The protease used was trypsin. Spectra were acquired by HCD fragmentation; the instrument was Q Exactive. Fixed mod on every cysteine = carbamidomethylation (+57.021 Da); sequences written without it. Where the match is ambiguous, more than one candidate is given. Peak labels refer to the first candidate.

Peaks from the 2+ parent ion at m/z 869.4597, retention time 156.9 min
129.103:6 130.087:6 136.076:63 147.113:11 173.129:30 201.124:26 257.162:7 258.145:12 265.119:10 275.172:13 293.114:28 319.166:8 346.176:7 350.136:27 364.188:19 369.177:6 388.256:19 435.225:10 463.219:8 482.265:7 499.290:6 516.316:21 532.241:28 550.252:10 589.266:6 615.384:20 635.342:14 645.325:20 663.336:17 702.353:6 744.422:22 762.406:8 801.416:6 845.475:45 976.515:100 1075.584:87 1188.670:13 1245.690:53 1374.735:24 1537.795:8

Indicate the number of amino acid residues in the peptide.
15 residues long.

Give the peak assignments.
147.113 [y1] | 275.172 [y2] | 388.256 [y3] | 516.316 [y4] | 615.384 [y5] | 744.422 [y6] | 845.475 [y7] | 976.515 [y8] | 1075.584 [y9] | 1188.670 [y10] | 1245.690 [y11] | 1374.735 [y12] | 1537.795 [y13] | 201.124 [b2] | 364.188 [b3] | 550.252 [b5] | 663.336 [b6] | 762.406 [b7] | 129.103 [y1-H2O] | 130.087 [y1-NH3] | 257.162 [y2-H2O] | 258.145 [y2-NH3] | 499.290 [y4-NH3] | 346.176 [b3-H2O] | 532.241 [b5-H2O] | 645.325 [b6-H2O] | 173.129 [a2] | 635.342 [a6] | 265.119 [int(YE-CO)] | 293.114 [int(YE)] | 350.136 [int(YEG)] | 463.219 [int(LYEG)] | 136.076 [immonium Y]

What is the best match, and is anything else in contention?
SLYEGLVMTEVQIQK (99%)

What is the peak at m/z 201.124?
The annotation at m/z 201.124 is b2, which stands for the first 2 residues (SL), charge 1+.

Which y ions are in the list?
y1, y2, y3, y4, y5, y6, y7, y8, y9, y10, y11, y12 and y13.